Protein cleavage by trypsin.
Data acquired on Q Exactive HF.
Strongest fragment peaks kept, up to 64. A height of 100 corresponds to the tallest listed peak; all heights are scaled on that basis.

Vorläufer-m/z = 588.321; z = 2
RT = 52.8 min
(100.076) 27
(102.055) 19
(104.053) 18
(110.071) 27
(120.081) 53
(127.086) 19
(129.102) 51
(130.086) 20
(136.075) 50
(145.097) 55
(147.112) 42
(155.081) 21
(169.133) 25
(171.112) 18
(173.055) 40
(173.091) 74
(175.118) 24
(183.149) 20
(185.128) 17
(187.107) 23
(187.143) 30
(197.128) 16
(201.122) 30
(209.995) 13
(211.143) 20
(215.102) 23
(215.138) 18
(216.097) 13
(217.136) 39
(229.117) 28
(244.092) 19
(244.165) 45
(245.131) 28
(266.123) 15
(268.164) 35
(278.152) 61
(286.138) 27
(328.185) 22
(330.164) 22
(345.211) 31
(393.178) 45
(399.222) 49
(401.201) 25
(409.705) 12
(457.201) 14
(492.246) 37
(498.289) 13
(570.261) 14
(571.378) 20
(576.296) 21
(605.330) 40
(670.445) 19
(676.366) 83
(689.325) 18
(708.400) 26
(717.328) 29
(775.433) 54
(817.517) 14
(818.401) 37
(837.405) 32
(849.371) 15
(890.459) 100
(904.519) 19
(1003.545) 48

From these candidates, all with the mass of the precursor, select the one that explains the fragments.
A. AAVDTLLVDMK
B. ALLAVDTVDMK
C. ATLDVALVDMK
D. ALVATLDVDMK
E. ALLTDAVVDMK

C fits best. b and y ions with a match: 5 for A, 5 for B, 11 for C, 5 for D and 5 for E.

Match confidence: 0.99
Annotated peaks: imm M 104.053, y1-18 129.102, y1-17 130.086, a2 145.097, y1 147.112, b2-18 155.081, b2 173.091, b3-18 268.164, y2 278.152, internal DVA 286.138, internal LDV 328.185, internal TLD 330.164, y3 393.178, internal LDVA 399.222, b4 401.201, y4 492.246, y5 605.330, y6 676.366, y7 775.433, y8 890.459, y9 1003.545